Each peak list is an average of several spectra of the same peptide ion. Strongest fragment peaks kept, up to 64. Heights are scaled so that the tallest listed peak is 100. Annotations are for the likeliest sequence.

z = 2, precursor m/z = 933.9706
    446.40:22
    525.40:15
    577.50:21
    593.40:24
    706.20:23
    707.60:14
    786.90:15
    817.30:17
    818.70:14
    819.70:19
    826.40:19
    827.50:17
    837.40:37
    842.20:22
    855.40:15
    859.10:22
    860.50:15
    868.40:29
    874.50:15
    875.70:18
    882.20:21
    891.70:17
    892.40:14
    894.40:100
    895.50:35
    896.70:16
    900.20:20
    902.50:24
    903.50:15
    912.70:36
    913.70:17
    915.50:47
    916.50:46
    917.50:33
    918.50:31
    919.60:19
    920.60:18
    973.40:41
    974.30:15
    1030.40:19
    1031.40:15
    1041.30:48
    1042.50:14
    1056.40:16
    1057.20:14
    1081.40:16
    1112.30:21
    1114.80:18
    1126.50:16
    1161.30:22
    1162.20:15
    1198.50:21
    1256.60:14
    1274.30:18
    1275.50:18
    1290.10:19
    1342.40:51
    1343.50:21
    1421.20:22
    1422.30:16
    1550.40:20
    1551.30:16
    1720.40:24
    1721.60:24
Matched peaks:
b5	525.40
y6	706.20
b8	826.40
y7	837.40
y8	894.40
y8 13C	895.50
b9	973.40
b9 13C	974.30
b10	1030.40
b10 13C	1031.40
y9	1041.30
y9 13C	1042.50
y10	1112.30
b11	1161.30
b11 13C	1162.20
b12-H2O	1256.60
b12	1274.30
b12 13C	1275.50
y12	1342.40
y12 13C	1343.50
b14	1550.40
b14 13C	1551.30
Potential peptides:
1) ALQLVDDAFGMLM[Oxidation]EGLK 0.98
Chemical formula: C82H135N19O26S2; Monoisotopic mass: 1865.9267 Da; Backbone bonds with an ion: 8 of 16; From protein: Ectonucleotide pyrophosphatase/phosphodiesterase family member 3 (Enpp3, P97675); Residues: 342-358; Protein's organism: Rattus norvegicus

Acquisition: The sample comes from Rattus norvegicus. The experiment used CID for fragmentation. The fragment scans are low resolution (about ±0.5 m/z).